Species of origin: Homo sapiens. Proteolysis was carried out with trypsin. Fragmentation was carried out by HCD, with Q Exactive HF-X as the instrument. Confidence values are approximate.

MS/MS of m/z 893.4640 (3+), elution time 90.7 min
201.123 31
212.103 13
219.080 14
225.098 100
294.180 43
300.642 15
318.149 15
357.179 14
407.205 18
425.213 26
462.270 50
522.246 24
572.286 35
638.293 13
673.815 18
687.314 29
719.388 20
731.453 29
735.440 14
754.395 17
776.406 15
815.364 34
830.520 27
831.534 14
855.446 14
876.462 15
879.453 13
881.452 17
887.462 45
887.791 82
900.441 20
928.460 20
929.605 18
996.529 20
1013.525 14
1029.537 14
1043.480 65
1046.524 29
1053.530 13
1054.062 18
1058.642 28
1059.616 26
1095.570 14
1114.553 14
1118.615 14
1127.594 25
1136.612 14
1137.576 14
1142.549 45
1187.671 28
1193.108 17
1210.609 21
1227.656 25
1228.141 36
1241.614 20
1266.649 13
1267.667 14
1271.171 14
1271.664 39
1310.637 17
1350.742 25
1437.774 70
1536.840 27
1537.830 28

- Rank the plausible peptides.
  HSSIFDQLDVVSYEEVVRLPAFK (0.99)

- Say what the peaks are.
  201.123 int(SI), 225.098 b2, 294.180 y2, 357.179 int(DQL), 407.205 b4-H2O, 425.213 b4, 462.270 y4, 522.246 b9++, 572.286 b5, 687.314 b6, 719.388 y12++, 731.453 y6, 815.364 b7, 830.520 y7, 887.462 parent-H2O+++, 887.791 parent-NH3+++, 928.460 b8, 929.605 y8, 996.529 y17++, 1043.480 b9, 1054.062 y18++, 1058.642 y9, 1114.553 a10, 1127.594 y19++, 1142.549 b10, 1187.671 y10, 1193.108 b21++, 1227.656 y21++, 1241.614 b11, 1266.649 b22++, 1271.171 y22++, 1271.664 y22++ 13C, 1310.637 b12-H2O, 1350.742 y11, 1437.774 y12, 1536.840 y13, 1537.830 y13 13C

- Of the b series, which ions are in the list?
  b2, b4, b5, b6, b7, b8, b9, b10, b11, b21 and b22.